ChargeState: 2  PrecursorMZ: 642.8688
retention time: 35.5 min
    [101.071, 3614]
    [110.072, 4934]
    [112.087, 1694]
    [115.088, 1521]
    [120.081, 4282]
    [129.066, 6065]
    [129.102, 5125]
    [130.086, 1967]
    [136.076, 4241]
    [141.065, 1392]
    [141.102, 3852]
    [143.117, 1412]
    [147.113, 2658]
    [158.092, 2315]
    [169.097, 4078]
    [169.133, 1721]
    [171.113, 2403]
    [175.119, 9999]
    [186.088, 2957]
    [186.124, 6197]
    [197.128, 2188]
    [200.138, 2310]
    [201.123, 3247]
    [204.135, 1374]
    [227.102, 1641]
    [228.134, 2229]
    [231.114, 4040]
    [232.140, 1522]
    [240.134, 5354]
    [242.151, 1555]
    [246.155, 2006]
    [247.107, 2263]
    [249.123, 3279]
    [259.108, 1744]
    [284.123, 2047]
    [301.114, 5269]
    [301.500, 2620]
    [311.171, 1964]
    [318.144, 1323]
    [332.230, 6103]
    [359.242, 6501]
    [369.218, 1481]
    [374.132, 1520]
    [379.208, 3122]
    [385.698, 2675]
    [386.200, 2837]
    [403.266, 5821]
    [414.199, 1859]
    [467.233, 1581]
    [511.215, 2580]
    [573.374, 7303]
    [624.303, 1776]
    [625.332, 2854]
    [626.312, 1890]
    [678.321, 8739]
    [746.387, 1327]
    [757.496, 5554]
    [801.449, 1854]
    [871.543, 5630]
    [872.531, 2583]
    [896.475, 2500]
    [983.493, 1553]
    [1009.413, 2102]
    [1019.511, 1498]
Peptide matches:
#1 GAGDLNLAGIAK(+57.02)K, probability 0.75
#2 something else, probability 0.25
Marked peaks: a2 at 101.07; b2 at 129.07; y1-H2O at 129.10; y1-NH3 at 130.09; y1 at 147.11; a3 at 158.09; b3 at 186.09; int LAG at 242.15; b4 at 301.11; y2 at 332.23; y3 at 403.27; b5 at 414.20; b6-NH3 at 511.22; y5 at 573.37; b7-NH3 at 624.30; y7 at 757.50; y8 at 871.54

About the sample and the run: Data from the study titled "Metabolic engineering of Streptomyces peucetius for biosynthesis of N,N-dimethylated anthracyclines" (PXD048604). Sample: Streptomyces peucetius subsp. caesius. Proteolytic enzyme: trypsin. Instrument used: Q Exactive HF. Fragmentation used: HCD.